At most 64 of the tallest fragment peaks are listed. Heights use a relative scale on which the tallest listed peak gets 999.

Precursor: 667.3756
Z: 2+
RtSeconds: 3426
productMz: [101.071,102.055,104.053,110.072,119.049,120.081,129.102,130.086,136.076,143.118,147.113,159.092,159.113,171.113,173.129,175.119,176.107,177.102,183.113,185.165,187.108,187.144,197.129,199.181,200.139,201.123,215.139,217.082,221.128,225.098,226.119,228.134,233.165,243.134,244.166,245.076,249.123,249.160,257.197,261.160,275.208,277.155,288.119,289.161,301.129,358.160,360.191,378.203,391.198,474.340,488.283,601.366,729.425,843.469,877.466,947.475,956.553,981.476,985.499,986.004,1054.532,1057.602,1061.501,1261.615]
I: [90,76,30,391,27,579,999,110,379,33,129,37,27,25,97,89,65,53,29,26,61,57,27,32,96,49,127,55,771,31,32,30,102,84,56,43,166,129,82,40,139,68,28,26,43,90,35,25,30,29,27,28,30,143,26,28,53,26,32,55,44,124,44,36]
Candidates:
- YLTINQLLAER (prob. 95%)
Modifications: none
Molecular formula: C60H100N16O18
Error: -2.6 ppm
From protein: Inter-alpha-trypsin inhibitor heavy chain H2 (ITIH2, P19823)
Protein positions: 586-596
Observed mass: 1332.737 Da
Stretches of unproven order: Y1-L2, L8-E10
Annotation: 101.071 imm. Q, 102.055 imm. E, 136.076 imm. Y, 175.119 y1, 249.160 a2, 277.155 b2, 360.191 b3-H2O, 378.203 b3, 488.283 y4, 601.366 y5, 729.425 y6, 843.469 y7, 956.553 y8, 1057.602 y9

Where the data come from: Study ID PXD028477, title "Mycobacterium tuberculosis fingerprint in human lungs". Species in the dataset: Homo sapiens and Mycobacterium tuberculosis H37Rv. The sample: material: exhaled breath condensate; extract: total protein, trypsin digest. Enzymatic digestion was performed using trypsin. Measurements were performed with Q Exactive HF-X as the instrument.